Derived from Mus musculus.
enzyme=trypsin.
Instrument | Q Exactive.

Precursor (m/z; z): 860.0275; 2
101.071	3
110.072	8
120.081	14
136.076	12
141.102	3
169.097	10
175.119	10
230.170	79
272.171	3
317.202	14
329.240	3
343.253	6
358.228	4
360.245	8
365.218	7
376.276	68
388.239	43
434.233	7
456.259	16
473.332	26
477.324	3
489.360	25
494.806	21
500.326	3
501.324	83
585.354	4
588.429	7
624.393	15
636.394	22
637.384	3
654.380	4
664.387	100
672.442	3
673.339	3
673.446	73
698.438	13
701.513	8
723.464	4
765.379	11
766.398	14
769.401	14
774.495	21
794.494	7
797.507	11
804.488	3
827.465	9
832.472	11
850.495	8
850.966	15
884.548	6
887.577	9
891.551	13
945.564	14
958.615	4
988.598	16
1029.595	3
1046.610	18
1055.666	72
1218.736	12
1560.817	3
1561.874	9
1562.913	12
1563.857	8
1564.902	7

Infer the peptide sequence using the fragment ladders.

A precursor at m/z 860.0275 with charge 2+ means a neutral mass of 1718.040 Da.

y ladder from the C-terminus, baseline water + proton = 19.018:
y1 376.276: +357.258 = K(+229.16)
y2 489.360: +113.084 = L/I
y4 673.446: +184.086 = perhaps P + S (order unknown)
y5 774.495: +101.049 = T
y6 887.577: +113.082 = L/I
y7 958.615: +71.038 = A
y8 1055.666: +97.051 = P
y9 1218.736: +163.070 = Y
Step from the final y ion to the whole peptide (MH+): 500.31 = a gap that this step does not resolve

b series, reading in from the N-terminus, initial value a proton (1.007):
b1 317.202: +316.195 = S with the terminal +229.16
b2 388.239: +71.037 = A
b3 501.324: +113.085 = L/I
b4 664.387: +163.063 = Y
b6 832.472: +168.085 = perhaps A + P (order unknown)
b7 945.564: +113.092 = L/I
b8 1046.610: +101.046 = T

Result: [+229.1629]-SALYPALT[184.086 Da]LK[+229.1629], incomplete where a mass is shown. Leu and Ile weigh the same, so both are written L.

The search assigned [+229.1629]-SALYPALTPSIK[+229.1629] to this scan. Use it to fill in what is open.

PS accounts for the 184.086 gap (calc. 184.085).
Its calculated mass is 1718.038 Da, and the precursor gives 1718.040.

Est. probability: 0.99
Fragment assignments: 136.076 Imm-Y, 141.102 int(PA-CO), 169.097 int(PA), 230.170 tag ion, 317.202 b(1)+, 360.245 a(2)+, 376.276 y(1)+, 388.239 b(2)+, 473.332 a(3)+, 489.360 y(2)+, 501.324 b(3)+, 636.394 a(4)+, 664.387 b(4)+, 673.446 y(4)+, 774.495 y(5)+, 804.488 a(6)+, 832.472 b(6)+, 887.577 y(6)+, 945.564 b(7)+, 958.615 y(7)+, 1046.610 b(8)+, 1055.666 y(8)+, 1218.736 y(9)+